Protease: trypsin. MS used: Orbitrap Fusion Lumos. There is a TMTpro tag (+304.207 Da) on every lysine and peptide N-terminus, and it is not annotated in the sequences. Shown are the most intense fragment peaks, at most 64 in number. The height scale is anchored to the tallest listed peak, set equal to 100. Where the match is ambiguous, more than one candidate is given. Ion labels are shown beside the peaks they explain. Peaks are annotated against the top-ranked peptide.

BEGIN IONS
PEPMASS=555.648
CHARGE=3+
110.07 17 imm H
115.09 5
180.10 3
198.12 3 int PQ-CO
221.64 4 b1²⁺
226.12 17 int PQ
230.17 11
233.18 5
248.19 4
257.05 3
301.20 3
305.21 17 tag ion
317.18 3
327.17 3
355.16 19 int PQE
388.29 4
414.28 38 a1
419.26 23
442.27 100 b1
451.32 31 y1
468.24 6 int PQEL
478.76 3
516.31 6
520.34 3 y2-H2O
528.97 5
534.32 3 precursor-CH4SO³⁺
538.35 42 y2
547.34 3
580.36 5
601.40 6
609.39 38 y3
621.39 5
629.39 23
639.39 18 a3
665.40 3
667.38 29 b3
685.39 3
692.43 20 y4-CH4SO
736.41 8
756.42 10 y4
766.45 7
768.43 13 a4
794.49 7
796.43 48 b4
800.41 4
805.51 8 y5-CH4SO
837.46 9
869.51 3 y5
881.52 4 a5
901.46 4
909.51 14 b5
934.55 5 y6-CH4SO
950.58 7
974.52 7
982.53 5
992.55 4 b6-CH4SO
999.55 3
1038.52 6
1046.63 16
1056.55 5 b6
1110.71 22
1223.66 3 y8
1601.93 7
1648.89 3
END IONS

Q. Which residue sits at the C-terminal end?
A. The residue is lysine (K).

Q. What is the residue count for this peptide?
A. The peptide is 9 residues long.

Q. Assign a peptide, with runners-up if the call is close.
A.
- HPQELM(+15.99)ASK 0.99

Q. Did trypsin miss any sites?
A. No, none.